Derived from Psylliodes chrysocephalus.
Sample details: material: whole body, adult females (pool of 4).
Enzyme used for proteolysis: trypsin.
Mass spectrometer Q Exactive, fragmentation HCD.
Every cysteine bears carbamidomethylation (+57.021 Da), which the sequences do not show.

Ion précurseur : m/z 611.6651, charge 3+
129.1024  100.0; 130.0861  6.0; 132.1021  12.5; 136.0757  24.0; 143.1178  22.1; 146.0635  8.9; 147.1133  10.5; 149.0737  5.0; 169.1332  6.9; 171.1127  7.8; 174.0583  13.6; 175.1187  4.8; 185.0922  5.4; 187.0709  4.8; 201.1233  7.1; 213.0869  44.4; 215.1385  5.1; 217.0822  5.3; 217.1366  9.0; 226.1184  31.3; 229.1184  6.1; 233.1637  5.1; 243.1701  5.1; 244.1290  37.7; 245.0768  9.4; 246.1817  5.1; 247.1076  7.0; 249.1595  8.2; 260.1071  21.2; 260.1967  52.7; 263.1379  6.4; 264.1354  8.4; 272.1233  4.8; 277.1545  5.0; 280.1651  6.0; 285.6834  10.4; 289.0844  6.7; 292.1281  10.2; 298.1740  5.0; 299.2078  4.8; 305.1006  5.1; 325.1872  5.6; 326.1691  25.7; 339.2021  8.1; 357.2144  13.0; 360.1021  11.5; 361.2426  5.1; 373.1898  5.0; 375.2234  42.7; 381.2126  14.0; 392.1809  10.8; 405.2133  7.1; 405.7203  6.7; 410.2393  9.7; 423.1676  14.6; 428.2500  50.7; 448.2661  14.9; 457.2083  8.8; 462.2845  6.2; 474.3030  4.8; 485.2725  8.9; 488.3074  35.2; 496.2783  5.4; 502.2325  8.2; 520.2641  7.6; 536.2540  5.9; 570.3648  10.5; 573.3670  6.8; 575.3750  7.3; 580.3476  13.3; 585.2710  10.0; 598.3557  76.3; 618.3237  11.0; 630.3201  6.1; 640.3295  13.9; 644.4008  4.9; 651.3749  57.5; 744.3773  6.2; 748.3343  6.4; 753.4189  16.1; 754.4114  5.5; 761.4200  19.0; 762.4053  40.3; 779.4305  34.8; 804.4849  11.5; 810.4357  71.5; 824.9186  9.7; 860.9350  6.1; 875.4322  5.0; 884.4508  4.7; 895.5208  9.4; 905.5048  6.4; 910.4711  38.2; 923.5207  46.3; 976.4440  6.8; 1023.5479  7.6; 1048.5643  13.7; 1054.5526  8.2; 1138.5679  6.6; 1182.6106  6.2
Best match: GLKEGLPDLMQYLDKL
Confidence: 99%
Molecular formula: C83H137N19O25S; Monoisotopic mass: 1831.9754 Da; Precursor error: -1.0 ppm; Bonds covered: 13 of 15; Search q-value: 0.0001; From protein: Tr-type G domain-containing protein (PSYICH_LOCUS7220, A0A9P0CXX5); Residues: 829-844; Precursor neutral mass: 1831.973 Da
Fragment ions:
132.10 → y1
136.08 → Y immonium
143.12 → a2
171.11 → b2
185.09 → internal-PD-CO
187.07 → internal-EG
201.12 → internal-DL-CO
213.09 → internal-PD
229.12 → internal-DL
243.17 → y2-NH3
244.13 → internal-DK
249.16 → internal-YL-CO
260.11 → internal-MQ
260.20 → y2
264.14 → internal-QY-CO
277.15 → internal-YL
292.13 → internal-QY
299.21 → b3
326.17 → internal-LPD
339.20 → b7-H2O++
357.21 → y3-H2O
373.19 → internal-LMQ
375.22 → y3
381.21 → y6-H2O++
392.18 → internal-YLD
405.21 → internal-QYL
405.72 → b8++
410.24 → b4-H2O
423.17 → internal-MQY
428.25 → b4
457.21 → internal-PDLM
485.27 → b5
488.31 → y4
536.25 → internal-LMQY
570.36 → a6
580.35 → b6-H2O
585.27 → internal-PDLMQ
598.36 → b6
618.32 → y10++
651.37 → y5
748.33 → internal-PDLMQY
761.42 → y6-H2O
762.41 → y6-NH3
779.43 → y6
810.44 → b8
895.52 → a9
905.50 → b9-H2O
910.47 → y7
923.52 → b9
1023.55 → y8
1054.55 → b10
1182.61 → b11